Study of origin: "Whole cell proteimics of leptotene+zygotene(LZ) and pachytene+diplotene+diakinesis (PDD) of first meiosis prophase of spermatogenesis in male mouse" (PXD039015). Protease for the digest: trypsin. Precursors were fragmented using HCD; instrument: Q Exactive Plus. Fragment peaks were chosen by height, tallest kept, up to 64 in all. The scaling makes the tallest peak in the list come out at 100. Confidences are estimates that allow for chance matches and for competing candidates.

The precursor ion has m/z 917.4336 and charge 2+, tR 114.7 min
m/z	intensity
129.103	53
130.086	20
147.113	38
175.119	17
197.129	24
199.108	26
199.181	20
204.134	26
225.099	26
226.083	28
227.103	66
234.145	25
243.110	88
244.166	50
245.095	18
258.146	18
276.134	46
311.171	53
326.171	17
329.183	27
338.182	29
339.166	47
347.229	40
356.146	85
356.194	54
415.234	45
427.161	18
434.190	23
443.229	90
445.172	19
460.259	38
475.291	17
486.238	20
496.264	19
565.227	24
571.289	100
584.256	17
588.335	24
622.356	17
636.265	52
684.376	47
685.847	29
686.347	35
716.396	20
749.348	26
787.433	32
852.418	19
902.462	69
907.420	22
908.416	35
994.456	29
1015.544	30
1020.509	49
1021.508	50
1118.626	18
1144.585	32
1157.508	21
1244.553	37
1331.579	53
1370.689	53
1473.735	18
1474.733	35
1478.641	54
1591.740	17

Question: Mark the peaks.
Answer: 147.113 is y1+ +K, 204.134 is y2+ +G, 434.190 is y4+ +DD, 565.227 is y5+ +M, 636.265 is y6+ +A, 749.348 is y7+ +L, 907.420 is y9+ +SA, 994.456 is y10+ +S, 1157.508 is y11+ +Y, 1244.553 is y12+ +S, 1331.579 is y13+ +S, 1478.641 is y14+ +F, 1591.740 is y15+ +I, 243.110 is b2+ +QN, 356.194 is b3+ +I, 129.103 is y1-H2O+, 130.086 is y1-NH3+, 225.099 is b2-H2O+, 226.083 is b2-NH3+, 338.182 is b3-H2O+, 339.166 is b3-NH3+, 486.238 is b4-NH3+, 908.416 is precursor-H2O++

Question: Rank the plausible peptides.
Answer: QNIFSSYSSALAMDDGK
Est. probability: 0.90

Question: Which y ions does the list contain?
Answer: y1, y2, y4, y5, y6, y7, y9, y10, y11, y12, y13, y14 and y15.